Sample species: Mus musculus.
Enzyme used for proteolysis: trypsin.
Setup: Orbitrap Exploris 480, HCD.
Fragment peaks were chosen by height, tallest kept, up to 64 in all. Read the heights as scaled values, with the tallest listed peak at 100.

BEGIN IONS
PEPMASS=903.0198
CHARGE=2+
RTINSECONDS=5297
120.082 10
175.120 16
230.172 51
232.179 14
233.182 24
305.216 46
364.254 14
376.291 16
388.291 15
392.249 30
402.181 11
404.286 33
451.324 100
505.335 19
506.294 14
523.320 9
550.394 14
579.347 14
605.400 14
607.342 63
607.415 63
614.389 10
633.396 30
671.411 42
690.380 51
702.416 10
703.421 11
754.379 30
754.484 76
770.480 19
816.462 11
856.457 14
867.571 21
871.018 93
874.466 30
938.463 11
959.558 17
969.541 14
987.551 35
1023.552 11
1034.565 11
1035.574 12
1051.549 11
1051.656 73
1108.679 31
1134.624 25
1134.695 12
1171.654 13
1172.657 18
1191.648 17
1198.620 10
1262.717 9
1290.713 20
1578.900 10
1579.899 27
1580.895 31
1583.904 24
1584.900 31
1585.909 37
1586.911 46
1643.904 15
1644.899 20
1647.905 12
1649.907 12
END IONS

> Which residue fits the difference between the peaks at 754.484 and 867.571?
The observed gap, 113.087, agrees with the residue mass of leucine or isoleucine (L/I), 113.084.

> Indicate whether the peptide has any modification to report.
Yes, list a TMTpro tag on the N-terminus, oxidation on M5 and a TMTpro tag on K12.

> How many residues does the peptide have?
Length: 12 residues.

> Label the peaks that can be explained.
imm. F: 120.082
tag ion: 305.216
a1: 364.254
b1: 392.249
y1: 451.324
b3: 506.294
y2: 550.394
a4: 579.347
b4: 607.342
y3: 607.415
b5-CH4SO: 690.380
b5: 754.379
y4: 754.484
y5: 867.571
parent-CH4SO 2+: 871.018
b7-CH4SO: 874.466
b7: 938.463
b8-CH4SO: 987.551
a8: 1023.552
b8: 1051.549
y7: 1051.656
b9-CH4SO: 1134.624
y8-CH4SO: 1134.695
b10-CH4SO: 1191.648
b9: 1198.620
b11-CH4SO: 1290.713

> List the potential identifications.
#1 (+304.21)-SGGTM(+15.99)PSIFGVK(+304.21) - 99%

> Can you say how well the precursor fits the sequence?
Theory gives m/z 903.0098; the error is then +11.1 ppm.